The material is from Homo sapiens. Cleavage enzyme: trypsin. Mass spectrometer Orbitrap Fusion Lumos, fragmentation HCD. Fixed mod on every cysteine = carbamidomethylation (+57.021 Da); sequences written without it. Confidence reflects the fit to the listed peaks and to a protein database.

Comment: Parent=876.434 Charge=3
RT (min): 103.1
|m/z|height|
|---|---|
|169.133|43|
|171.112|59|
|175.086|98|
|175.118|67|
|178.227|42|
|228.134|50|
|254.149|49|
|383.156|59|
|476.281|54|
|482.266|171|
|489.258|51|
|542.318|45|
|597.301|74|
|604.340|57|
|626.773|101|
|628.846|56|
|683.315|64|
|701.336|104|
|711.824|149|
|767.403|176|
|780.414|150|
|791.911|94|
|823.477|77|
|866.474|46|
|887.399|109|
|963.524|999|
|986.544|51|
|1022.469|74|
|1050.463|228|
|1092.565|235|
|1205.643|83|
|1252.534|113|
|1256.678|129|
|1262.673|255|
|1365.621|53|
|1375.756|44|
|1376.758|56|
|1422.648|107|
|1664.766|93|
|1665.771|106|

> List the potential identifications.
AGFGRPDGEYW[+15.9949]LGLEPVYQLTSR 0.90

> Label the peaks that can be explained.
963.524 y8; 1262.673 y11; 1092.565 y9; 1050.463 b10; 767.403 y6; 482.266 y8²⁺; 780.414 y13-H2O²⁺; 711.824 b13²⁺; 1252.534 b11; 887.399 b9; 1422.648 b13; 1665.771 b15 isotope; 701.336 b7; 626.773 b11²⁺; 1664.766 b15; 1205.643 y10; 1022.469 a10; 175.118 y1; 683.315 b12²⁺; 171.112 internal-LG; 604.340 y5; 1376.758 y12 isotope; 476.281 y4; 1365.621 b12; 489.258 b5; 866.474 y7; 1375.756 y12

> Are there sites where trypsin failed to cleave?
Missed sites: 0.

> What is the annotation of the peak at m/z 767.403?
That's y6 at m/z 767.403, in other words the last 6 residues (YQLTSR), charge 1+.

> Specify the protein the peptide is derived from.
Angiopoietin-related protein 6 (ANGPTL6, Q8NI99), residues 318 to 340.